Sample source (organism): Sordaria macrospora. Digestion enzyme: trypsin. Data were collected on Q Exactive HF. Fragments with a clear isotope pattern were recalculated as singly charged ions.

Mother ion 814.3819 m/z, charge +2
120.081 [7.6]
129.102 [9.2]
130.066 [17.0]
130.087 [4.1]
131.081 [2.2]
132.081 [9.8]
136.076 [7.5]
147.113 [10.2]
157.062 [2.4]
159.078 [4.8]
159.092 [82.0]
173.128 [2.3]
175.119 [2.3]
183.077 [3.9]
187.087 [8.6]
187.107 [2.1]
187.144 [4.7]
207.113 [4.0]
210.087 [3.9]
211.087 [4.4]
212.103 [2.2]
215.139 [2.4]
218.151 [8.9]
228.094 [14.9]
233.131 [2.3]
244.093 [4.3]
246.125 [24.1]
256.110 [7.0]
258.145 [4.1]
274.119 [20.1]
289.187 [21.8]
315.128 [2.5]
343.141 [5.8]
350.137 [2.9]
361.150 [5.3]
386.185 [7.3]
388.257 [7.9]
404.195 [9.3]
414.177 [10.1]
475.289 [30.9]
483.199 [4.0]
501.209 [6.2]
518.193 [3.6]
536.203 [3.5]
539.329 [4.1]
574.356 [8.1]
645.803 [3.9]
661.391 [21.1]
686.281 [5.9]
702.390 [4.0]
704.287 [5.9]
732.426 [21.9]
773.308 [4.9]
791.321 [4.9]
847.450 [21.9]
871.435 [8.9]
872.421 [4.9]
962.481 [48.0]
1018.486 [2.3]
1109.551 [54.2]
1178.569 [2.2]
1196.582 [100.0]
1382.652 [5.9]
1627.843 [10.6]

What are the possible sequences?
1. ASSWSFDDASVSVAAK (99%)

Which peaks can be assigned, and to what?
1196.582 is y12; 159.092 is W immonium; 1109.551 is y11; 962.481 is y10; 475.289 is y5; 246.125 is int SW-CO; 732.426 is y8; 847.450 is y9; 289.187 is y3; 661.391 is y7; 274.119 is int SW; 147.113 is y1; 414.177 is b4-H2O; 129.102 is y1-H2O; 218.151 is y2; 574.356 is y6; 388.257 is y4; 120.081 is F immonium; 256.110 is int SW-H2O; 501.209 is b5-H2O; 1382.652 is y13; 343.141 is int SSW-H2O; 361.150 is int SSW; 159.078 is b2; 130.087 is y1-NH3; 258.145 is int ASV; 350.137 is int SFD; 131.081 is a2; 1178.569 is y12-H2O; 187.107 is int SV

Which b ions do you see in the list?
b2.

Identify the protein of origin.
Ribophorin II C-terminal domain-containing protein (SMACR_02943, A0A8S8ZYU3), residues 72 to 87.

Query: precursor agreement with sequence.
The computed m/z is 814.3836; the error is therefore -2.0 ppm.